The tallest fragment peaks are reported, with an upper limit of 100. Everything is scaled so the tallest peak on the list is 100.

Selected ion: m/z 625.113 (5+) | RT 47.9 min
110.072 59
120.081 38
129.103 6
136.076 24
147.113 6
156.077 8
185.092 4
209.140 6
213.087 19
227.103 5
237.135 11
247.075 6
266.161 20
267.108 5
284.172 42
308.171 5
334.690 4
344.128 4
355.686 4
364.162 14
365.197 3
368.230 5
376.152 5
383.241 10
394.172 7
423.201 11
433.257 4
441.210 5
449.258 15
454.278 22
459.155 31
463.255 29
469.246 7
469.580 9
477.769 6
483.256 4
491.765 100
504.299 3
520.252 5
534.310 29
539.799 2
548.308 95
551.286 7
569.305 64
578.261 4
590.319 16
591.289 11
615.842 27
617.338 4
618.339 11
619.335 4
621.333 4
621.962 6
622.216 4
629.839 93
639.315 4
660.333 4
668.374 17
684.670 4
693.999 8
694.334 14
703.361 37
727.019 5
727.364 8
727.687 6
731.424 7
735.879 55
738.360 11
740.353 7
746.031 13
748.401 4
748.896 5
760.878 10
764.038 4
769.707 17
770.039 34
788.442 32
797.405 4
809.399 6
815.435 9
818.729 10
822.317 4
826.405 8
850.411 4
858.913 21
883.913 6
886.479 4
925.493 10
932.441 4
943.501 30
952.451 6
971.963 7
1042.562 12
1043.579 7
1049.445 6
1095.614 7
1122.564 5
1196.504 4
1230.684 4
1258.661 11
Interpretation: RYIANLGHGLYPDMDPEHVGAFVDAVHK, 99%
Theoretical neutral mass: 3120.5240 Da; Intensity explained: 84%; Source protein: Uroporphyrinogen decarboxylase (UROD, P06132); Location: 332-359; Taxon: Homo sapiens; Neutral mass: 3120.529 Da; Residues whose order the peaks leave open: R1-I3, P16-E17
Peak annotations: imm. H = 110.072, imm. F = 120.081, y1-H2O = 129.103, imm. Y = 136.076, y1 = 147.113, int(PD-CO) = 185.092, int(HV-CO) = 209.140, int(PD) = 213.087, int(PE) = 227.103, int(HV) = 237.135, int(DM) = 247.075, y2-H2O = 266.161, int(EH) = 267.108, y2 = 284.172, int(LGH) = 308.171, y6^2 = 334.690, int(PDM) = 344.128, int(PEH) = 364.162, int(LGHG) = 365.197, int(YPD) = 376.152, y3 = 383.241, int(EHVG) = 423.201, b3 = 433.257, y4 = 454.278, int(PDMD) = 459.155, b8^2 = 463.255, y13^3 = 469.246, y13^3 isotope = 469.580, b9-NH3^2 = 483.256, b9^2 = 491.765, b4 = 504.299, int(PEHVG) = 520.252, b10-NH3^2 = 539.799, b10^2 = 548.308, y5 = 569.305, y11^2 = 590.319, int(PEHVGA) = 591.289, b5 = 618.339, y17^3 = 621.962, b11^2 = 629.839, y6 = 668.374, b18^3 = 693.999, b18^3 isotope = 694.334, y13^2 = 703.361, b19^3 = 727.019, b13-NH3^2 = 727.364, b6 = 731.424, b13^2 = 735.879, b20^3 = 746.031, y14^2 = 760.878, b21^3 = 769.707, b21^3 isotope = 770.039, b7 = 788.442, y7 = 815.435, b22^3 = 818.729, y15^2 = 826.405, b15^2 = 858.913, y16^2 = 883.913, y8 = 886.479, b8 = 925.493, y17^2 = 932.441, y9 = 943.501, b17^2 = 971.963, y10 = 1042.562, b10 = 1095.614, a11 = 1230.684, b11 = 1258.661

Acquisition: Organism: Homo sapiens. The fragments were produced by HCD.